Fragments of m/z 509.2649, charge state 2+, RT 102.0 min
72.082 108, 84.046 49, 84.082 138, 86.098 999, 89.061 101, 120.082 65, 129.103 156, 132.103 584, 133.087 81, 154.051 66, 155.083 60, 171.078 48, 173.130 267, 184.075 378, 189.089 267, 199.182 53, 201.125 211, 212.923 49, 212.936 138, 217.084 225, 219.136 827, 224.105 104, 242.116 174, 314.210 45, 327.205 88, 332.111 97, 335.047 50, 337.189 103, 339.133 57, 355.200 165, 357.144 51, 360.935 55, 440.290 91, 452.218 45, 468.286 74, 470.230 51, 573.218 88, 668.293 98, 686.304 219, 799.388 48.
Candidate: SEDPGSLLSL (99%)
Calculated mass: 1016.5026 Da
Precursor mass error: +12.4 ppm
Intensity explained: 67%
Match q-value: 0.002
Source protein: Amino acid transporter heavy chain SLC3A2 (SLC3A2, P08195)
Protein's organism: Homo sapiens
Stretches of unproven order: S1-E2, P4-S6
Annotated peaks: 132.103 is y1, 219.136 is y2, 217.084 is b2, 332.111 is b3, 573.218 is b6, 686.304 is b7, 799.388 is b8, 201.125 is y2-H2O, 314.210 is y3-H2O, 668.293 is b7-H2O, 189.089 is a2, 155.083 is PG internal, 224.105 is PGS-H2O internal, 242.116 is PGS internal, 355.200 is PGSL internal, 357.144 is DPGS internal, 468.286 is PGSLL internal, 84.046 is imm. E-H2O, 86.098 is imm. L/I

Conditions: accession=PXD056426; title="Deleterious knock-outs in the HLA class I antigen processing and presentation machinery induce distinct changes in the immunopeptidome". The specimen is from Homo sapiens. Sample details: strain: HAP1; material: cultured cells; extract: HLA class I immunopeptides (W6/32 immunoprecipitation). No protease was used to prepare these peptides. Fragmentation was carried out by HCD, with Q Exactive HF as the instrument.